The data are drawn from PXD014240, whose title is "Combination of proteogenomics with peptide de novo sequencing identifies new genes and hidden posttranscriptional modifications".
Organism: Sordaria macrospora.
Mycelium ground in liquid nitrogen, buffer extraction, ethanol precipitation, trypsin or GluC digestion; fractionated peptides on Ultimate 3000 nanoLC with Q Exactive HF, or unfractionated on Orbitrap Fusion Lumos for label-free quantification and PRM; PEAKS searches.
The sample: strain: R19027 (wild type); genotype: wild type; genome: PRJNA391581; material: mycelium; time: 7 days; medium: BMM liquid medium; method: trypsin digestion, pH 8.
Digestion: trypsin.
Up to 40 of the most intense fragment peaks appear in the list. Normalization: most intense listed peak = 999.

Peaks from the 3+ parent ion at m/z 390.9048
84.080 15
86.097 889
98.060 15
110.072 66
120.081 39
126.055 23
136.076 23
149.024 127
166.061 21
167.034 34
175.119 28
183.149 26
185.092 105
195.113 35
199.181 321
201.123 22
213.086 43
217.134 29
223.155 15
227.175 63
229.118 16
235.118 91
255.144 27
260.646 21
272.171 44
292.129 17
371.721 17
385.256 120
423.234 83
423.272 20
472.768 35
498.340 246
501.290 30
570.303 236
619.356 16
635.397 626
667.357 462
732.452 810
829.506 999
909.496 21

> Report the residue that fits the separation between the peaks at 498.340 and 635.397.
They sit 137.057 apart, and that matches histidine (H) (residue mass 137.059).

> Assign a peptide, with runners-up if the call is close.
LLDPPHILPR (prob. 0.99)

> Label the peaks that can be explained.
829.51: y7
86.10: immonium L/I
732.45: y6
635.40: y5
199.18: a2
498.34: y4
385.26: y3
185.09: internal DP-CO
235.12: internal PH
110.07: immonium H
227.18: b2
272.17: y2
213.09: internal DP
195.11: internal PP
472.77: y8²⁺
175.12: y1
255.14: y2-NH3
201.12: internal LD-CO
229.12: internal LD

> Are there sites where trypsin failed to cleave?
No missed cleavages.

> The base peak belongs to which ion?
The signal at m/z 829.506 corresponds to y7, namely the last 7 residues (PPHILPR), charge 1+.